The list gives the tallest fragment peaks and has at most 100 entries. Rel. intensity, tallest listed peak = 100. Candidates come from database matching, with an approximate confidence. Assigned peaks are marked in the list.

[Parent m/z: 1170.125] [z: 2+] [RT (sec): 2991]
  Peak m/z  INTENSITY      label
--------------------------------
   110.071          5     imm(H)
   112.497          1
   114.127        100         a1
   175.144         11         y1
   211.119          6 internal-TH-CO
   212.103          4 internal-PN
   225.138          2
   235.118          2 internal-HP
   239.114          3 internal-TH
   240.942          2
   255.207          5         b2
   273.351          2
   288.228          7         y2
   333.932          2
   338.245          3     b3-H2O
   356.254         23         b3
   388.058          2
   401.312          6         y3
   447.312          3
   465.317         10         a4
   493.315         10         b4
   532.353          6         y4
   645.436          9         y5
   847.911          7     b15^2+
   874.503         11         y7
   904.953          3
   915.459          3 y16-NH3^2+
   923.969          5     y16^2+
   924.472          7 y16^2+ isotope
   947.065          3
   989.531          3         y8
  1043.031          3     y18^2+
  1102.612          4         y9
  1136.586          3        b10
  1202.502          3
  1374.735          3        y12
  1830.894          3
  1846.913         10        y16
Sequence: (+28.03)-IITHPNFNGNTLDNDIMLIK(+28.03)
ID confidence: fairly confident
PTMs: dimethylation on the N-terminus and dimethylation on K20; Formula: C105H171N27O31S; Theoretical neutral mass: 2338.2355 Da; Explained intensity: 91%; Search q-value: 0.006; Protein match: Trypsin (P00761); Position in protein: 78-97; Observed mass: 2338.235 Da

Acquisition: Biological source: Homo sapiens. Recorded for this sample: strain: J-Lat 10.6 (latently HIV-1-infected Jurkat); material: cell lysate; extract: RNA pull-down eluate. Proteins were cut into peptides with trypsin. Instrument: Orbitrap Fusion Lumos; fragmentation: HCD.